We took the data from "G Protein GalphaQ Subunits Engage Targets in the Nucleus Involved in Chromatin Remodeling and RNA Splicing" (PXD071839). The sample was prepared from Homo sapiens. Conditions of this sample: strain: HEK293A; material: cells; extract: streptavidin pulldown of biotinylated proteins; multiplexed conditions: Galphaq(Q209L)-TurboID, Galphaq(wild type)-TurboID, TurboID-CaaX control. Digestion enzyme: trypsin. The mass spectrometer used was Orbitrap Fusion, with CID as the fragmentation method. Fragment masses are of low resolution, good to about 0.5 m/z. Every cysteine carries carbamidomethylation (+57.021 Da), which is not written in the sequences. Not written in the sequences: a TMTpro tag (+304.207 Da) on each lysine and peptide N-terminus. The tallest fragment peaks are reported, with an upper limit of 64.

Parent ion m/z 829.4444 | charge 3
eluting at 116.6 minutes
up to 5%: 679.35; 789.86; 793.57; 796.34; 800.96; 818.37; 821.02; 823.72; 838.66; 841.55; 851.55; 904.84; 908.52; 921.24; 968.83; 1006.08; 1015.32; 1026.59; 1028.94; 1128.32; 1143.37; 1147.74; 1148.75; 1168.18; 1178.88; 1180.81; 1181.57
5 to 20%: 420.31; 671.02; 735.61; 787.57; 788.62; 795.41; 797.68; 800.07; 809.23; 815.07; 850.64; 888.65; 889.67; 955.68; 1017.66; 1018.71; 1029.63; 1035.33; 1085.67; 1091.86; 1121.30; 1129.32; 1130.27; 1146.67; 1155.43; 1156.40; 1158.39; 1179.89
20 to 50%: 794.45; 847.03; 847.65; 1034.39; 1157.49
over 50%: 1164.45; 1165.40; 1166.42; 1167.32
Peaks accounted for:
ion	m/z
y7+	787.57
y8+ +T	888.65
y9+ +E	1017.66
y10+ +E	1146.67
y12++ +NK	847.03
y14++ +QD	968.83
y15++ +M	1034.39
b1+ +D	420.31
b3+ +MQ	679.35
b4+ +D	794.45
b5+ +N	908.52
b7++ +KE	735.61
b8++ +E	800.07
b9++ +T	850.64
b11++ +PL	955.68
b13++ +FL	1085.67
b14++ +A	1121.30
y7+ isotope	788.62
b4+ isotope	795.41
y8+ isotope	889.67
y10+ isotope	1147.74
Suggested sequence: DMQDNKEETPLFLAAR, probability 99%
Mods: only the fixed ones; Molecular formula: C96[13C]14H178N24[15N]4O34S; Calculated mass: 2485.3132 Da; Intensity explained: 29%; Bonds covered: 12 of 15; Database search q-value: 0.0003; Protein: Neurogenic locus notch homolog protein 2 (NOTCH2, Q04721); Residues: 2004-2019; Protein's organism: Homo sapiens; Neutral mass: 2485.311 Da; Order not fixed by the main ion series: P10-L11, F12-L13, A15-R16